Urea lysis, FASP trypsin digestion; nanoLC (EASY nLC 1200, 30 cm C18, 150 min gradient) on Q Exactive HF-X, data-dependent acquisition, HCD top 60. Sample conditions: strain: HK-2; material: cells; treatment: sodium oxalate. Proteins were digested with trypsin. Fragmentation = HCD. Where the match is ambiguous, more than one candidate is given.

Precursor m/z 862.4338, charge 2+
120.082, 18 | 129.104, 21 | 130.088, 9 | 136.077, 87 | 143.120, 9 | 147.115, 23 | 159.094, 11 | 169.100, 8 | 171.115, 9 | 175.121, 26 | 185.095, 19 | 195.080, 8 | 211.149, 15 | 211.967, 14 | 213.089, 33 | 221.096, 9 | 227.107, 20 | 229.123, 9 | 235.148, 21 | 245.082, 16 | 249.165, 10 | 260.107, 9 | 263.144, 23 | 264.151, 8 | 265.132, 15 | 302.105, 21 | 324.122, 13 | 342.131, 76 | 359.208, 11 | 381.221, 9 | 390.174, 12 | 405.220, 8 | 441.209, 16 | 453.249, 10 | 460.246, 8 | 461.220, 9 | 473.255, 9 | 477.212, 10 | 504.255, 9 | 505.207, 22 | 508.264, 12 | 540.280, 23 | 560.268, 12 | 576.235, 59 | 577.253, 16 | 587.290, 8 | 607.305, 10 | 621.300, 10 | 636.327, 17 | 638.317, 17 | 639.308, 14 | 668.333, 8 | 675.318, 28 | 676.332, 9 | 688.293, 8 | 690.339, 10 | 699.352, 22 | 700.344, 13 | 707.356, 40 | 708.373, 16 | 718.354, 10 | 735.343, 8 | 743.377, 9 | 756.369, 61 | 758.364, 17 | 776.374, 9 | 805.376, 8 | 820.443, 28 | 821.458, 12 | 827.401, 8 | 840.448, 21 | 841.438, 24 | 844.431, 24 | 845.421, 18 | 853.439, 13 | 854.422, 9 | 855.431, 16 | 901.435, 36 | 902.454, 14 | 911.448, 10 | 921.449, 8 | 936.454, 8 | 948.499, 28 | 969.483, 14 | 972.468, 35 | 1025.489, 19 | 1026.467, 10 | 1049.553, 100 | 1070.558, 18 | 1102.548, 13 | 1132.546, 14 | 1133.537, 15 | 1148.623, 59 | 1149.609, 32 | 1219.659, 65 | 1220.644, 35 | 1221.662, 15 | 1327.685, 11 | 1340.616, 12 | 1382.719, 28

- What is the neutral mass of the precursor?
  The value is 1722.853 Da, the product of (m/z − 1.00728) and 2.

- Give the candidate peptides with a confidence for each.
  DPEYAVTQLAQTTMR [99%]

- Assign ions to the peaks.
  175.121: y(1) | 508.264: y(4) | 636.327: y(5) | 707.356: y(6) | 820.443: y(7) | 948.499: y(8) | 1049.553: y(9) | 1148.623: y(10) | 1219.659: y(11) | 1382.719: y(12) | 213.089: b(2) | 342.131: b(3) | 576.235: b(5) | 690.339: y(6)-NH3 | 195.080: b(2)-H2O | 324.122: b(3)-H2O | 185.095: a(2) | 136.077: immonium Y